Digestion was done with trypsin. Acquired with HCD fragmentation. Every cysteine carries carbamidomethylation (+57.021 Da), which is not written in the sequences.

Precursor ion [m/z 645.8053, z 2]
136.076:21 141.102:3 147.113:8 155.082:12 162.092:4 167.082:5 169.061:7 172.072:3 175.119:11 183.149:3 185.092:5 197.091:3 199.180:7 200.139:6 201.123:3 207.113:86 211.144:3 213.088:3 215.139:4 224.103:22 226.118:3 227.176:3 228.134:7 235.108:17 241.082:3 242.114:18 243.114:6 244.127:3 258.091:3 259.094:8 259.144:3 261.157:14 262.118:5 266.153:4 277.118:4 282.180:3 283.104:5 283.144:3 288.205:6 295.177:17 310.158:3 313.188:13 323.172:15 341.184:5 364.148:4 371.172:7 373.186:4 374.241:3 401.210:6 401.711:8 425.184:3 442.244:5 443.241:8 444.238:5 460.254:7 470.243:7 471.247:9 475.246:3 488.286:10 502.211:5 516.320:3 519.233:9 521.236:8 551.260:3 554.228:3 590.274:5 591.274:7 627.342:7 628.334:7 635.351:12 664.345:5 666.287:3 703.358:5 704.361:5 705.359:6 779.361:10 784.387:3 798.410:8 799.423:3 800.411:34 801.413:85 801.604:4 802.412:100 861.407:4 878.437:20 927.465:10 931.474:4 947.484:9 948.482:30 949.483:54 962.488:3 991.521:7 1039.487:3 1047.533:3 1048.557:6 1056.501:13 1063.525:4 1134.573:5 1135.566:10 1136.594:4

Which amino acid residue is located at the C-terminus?
K (lysine).

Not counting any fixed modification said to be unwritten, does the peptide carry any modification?
No modification to report.

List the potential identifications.
SFEEYFNINK - very high

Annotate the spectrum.
207.113 = a2; 136.076 = imm. Y; 235.108 = b2; 261.157 = y2; 1056.501 = y8; 635.351 = y5; 488.286 = y4; 927.465 = y7; 147.113 = y1; 798.410 = y6; 364.148 = b3; 374.241 = y3; 554.228 = internal EYFN; 1039.487 = y8-NH3; 425.184 = internal YFN; 244.127 = y2-NH3
Likely co-fragmented peptide: GPSVFPLAPCSR, 2+, precursor 644.33. Ions: 155.082 = b2; 175.119 = y1; 242.114 = b3; 341.184 = b4; 519.233 = y4; 590.274 = y5; 703.358 = y6; 800.411 = y7; 947.484 = y8